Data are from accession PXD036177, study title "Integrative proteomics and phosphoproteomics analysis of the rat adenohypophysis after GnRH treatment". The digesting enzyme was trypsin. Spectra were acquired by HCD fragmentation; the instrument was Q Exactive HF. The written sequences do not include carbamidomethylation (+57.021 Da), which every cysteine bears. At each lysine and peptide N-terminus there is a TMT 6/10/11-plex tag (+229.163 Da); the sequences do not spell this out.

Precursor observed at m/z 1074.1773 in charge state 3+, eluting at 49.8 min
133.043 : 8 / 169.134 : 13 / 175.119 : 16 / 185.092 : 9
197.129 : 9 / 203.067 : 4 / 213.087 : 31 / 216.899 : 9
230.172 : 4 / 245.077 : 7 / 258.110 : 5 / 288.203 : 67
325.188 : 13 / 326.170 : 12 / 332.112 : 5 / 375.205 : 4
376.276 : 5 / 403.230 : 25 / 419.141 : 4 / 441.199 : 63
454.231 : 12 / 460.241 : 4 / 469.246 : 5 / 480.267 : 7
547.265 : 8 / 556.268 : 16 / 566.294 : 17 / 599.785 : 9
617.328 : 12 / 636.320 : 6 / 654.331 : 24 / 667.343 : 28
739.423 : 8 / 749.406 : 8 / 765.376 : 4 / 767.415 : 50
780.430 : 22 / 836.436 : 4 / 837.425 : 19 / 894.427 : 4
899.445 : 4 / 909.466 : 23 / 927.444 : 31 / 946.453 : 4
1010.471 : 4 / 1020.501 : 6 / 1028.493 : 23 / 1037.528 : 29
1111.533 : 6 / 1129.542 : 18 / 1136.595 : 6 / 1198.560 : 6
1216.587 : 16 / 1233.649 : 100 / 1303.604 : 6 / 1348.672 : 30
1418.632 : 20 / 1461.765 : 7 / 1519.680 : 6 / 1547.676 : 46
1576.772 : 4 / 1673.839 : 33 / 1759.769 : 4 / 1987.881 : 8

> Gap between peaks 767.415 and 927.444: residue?
Gap 160.029: cysteine (C) with carbamidomethylation, residue mass 160.031.

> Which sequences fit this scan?
SYSSICTTSSDEPDLDPVQELTYDLR
Match confidence: very high

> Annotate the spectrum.
y1 at 175.119; y2 at 288.203; y3 at 403.230; y4 at 566.294; y5 at 667.343; y6 at 780.430; y7 at 909.466; y8 at 1037.528; y9 at 1136.595; y10 at 1233.649; y10^2 at 617.328; y11 at 1348.672; y12 at 1461.765; y14 at 1673.839; y14^2 at 837.425; b2 at 480.267; b4 at 654.331; b5 at 767.415; b6 at 927.444; b7 at 1028.493; b8 at 1129.542; b10 at 1303.604; b11 at 1418.632; b12 at 1547.676; b14 at 1759.769; b16 at 1987.881; y8-NH3 at 1020.501; b4-H2O at 636.320; b5-H2O at 749.406; b8-H2O at 1111.533; b9-H2O at 1198.560; a5 at 739.423; a6 at 899.445; a12 at 1519.680; int PV-CO at 169.134; int PD-CO at 185.092; int PV at 197.129; int SD at 203.067; int PD at 213.087; int DE at 245.077; int QE at 258.110; int PVQ at 325.188; int PDL at 326.170; int SDE at 332.112; int SSDE at 419.141; int PDLD at 441.199; int PVQE at 454.231; imm(C(cam)) at 133.043; whole tag at 230.172

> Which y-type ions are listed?
y1, y2, y3, y4, y5, y6, y7, y8, y9, y10, y11, y12 and y14.

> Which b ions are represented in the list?
b2, b4, b5, b6, b7, b8, b10, b11, b12, b14 and b16.